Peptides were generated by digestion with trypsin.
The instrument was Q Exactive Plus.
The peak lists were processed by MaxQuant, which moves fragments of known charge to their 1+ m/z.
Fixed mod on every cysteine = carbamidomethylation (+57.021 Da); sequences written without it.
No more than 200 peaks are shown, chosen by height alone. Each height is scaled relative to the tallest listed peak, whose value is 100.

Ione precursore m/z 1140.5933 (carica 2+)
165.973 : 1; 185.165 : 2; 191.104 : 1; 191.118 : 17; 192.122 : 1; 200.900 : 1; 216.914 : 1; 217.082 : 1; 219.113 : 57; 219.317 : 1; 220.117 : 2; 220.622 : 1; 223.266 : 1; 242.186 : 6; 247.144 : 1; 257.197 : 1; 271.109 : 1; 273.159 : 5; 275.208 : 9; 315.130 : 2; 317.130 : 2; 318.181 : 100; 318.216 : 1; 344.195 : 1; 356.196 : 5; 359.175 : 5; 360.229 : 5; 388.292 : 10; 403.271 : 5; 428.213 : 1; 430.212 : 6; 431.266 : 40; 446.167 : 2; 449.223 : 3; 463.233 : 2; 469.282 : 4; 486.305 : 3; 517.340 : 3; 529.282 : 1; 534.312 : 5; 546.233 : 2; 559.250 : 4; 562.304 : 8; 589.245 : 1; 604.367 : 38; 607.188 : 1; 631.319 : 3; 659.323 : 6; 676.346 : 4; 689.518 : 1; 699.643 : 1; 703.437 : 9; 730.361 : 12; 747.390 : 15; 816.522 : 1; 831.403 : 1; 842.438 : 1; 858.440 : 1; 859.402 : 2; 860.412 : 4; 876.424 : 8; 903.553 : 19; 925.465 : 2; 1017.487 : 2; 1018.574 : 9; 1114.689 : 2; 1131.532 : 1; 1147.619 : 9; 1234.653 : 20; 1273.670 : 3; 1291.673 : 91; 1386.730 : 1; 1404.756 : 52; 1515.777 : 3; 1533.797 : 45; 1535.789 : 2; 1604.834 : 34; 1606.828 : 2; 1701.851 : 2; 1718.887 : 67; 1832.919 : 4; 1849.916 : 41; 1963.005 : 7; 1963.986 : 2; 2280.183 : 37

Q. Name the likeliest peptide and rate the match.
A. AFVLMNAELGSEDSLVSELKK (99%)

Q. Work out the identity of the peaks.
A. 191.118 [a2+] | 192.122 [a2+ isotope] | 217.082 [int SE] | 219.113 [b2+] | 220.117 [b2+ isotope] | 242.186 [int LK] | 247.144 [int FV] | 257.197 [y2-H2O+] | 275.208 [y2+] | 315.130 [int NAE] | 317.130 [int MNA] | 318.181 [b3+] | 359.175 [int LMN] | 360.229 [int FVL] | 388.292 [y3+] | 403.271 [a4+] | 428.213 [int NAEL] | 430.212 [int LMNA] | 431.266 [b4+] | 517.340 [y4+] | 534.312 [a5+] | 562.304 [b5+] | 604.367 [y5+] | 659.323 [b6-NH3+] | 676.346 [b6+] | 703.437 [y6+] | 730.361 [b7-NH3+] | 747.390 [b7+] | 816.522 [y7+] | 859.402 [b8-NH3+] | 876.424 [b8+] | 903.553 [y8+] | 925.465 [y17++] | 1018.574 [y9+] | 1147.619 [y10+] | 1234.653 [y11+] | 1273.670 [y12-H2O+] | 1291.673 [y12+] | 1386.730 [y13-H2O+] | 1404.756 [y13+] | 1515.777 [y14-H2O+] | 1533.797 [y14+] | 1604.834 [y15+] | 1701.851 [y16-NH3+] | 1718.887 [y16+] | 1832.919 [y17-NH3+] | 1849.916 [y17+] | 1963.005 [y18+] | 2280.183 [precursor+]

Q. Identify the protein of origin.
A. Putative transcriptional regulator, AsnC family (NVIE_029220, A0A060HPZ5), residues 4 to 24.

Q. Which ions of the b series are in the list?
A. b2, b3, b4, b5, b6, b7 and b8.

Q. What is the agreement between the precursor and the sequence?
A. The theoretical m/z is 1140.5932, which gives an error of +0.1 ppm.

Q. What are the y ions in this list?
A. y2, y3, y4, y5, y6, y7, y8, y9, y10, y11, y12, y13, y14, y15, y16, y17 and y18.